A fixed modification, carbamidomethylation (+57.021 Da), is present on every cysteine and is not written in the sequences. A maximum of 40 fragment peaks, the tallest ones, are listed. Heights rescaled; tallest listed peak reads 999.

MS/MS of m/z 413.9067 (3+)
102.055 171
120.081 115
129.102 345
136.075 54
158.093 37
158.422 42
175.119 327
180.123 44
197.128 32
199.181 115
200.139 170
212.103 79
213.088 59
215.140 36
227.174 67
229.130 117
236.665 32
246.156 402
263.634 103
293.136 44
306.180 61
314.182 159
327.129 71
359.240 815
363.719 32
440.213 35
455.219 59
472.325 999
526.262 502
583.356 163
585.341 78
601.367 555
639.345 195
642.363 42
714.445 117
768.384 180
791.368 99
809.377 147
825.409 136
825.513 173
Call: AKNPDIEIIAR (prob. 0.99)
Share of listed intensity explained: 79%
Backbone bonds with an ion: 8 of 10
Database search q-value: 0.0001
Observed mass: 1238.698 Da
Fragment annotation: {"imm. E": 102.055, "y1-NH3": 158.093, "y1": 175.119, "y3++": 180.123, "int. II-CO": 199.181, "b2": 200.139, "int. NP": 212.103, "int. PD": 213.088, "int. II": 227.174, "y2-NH3": 229.130, "y4++": 236.665, "y2": 246.156, "b5++": 263.634, "b3": 314.182, "int. NPD": 327.129, "y3": 359.240, "int. NPDI": 440.213, "y4": 472.325, "b5": 526.262, "y5-H2O": 583.356, "y5": 601.367, "b6": 639.345, "y6": 714.445, "b7": 768.384}

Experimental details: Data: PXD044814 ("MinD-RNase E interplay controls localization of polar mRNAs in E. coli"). Sample from Escherichia coli. The sample: strain: chi1488 (minicell-producing); material: minicells (cell poles); extract: anti-GFP pull-down of MS2-GFP-bound RNA, on-bead tryptic digest. Digest: trypsin. What were the spectra measured on? Q Exactive Plus. Processing: isotope clusters collapsed and converted to charge 1; other peaks left as measured.